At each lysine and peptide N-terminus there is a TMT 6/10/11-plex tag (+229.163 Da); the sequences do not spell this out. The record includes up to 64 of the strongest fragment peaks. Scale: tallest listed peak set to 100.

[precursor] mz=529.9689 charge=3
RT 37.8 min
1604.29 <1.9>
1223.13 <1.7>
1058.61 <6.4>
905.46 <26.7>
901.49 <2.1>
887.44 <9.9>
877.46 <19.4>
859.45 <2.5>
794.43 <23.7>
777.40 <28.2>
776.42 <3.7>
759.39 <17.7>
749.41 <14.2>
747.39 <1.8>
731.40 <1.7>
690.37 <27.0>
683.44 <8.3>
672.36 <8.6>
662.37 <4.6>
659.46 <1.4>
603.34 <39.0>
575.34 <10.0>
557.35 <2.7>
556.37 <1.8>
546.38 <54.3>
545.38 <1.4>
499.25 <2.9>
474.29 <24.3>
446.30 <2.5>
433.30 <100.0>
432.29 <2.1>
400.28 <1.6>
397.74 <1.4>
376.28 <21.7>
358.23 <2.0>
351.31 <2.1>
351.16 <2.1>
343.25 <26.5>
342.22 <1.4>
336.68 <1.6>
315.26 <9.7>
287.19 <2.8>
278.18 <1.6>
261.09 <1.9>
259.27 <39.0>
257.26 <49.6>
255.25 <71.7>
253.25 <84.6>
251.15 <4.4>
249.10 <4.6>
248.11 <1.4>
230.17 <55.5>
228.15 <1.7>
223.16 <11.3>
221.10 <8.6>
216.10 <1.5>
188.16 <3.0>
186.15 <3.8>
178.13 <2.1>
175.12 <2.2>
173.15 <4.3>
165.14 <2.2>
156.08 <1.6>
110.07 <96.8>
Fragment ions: {"y2": 433.30, "imm(H)": 110.07, "intact tag": 230.17, "y3": 546.38, "b3": 603.34, "b5": 777.40, "b4": 690.37, "b6": 905.46, "b1": 343.25, "b2": 474.29, "y1": 376.28, "a6": 877.46, "b5-H2O": 759.39, "a5": 749.41, "int HI-CO": 223.16, "a3": 575.34, "b6-H2O": 887.44, "a1": 315.26, "b4-H2O": 672.36, "y4": 683.44, "a4": 662.37, "int HI": 251.15, "a2": 446.30, "int ME": 261.09, "int SQ": 216.10, "y4++": 342.22, "y5-NH3++": 397.74}
ID: LMESSQHIGK (99%)
Chemical formula: C63[13C]8H120N16[15N]2O20S
Theoretical neutral mass: 1586.8856 Da
Protein match: Enoyl reductase (ER) domain-containing protein (KIW84_015518, A0A9D5BR15)
Residues: 330-339
Protein's organism: Pisum sativum
Measured neutral mass: 1586.885 Da
Order not fixed by the main ion series: none

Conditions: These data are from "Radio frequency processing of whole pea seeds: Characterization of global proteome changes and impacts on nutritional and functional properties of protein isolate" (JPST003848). Sampled organism(s): Lathyrus oleraceus subsp. oleraceus. Experimental condition: material: seed protein isolate. The protease used was trypsin. Instrument for these spectra: Q Exactive.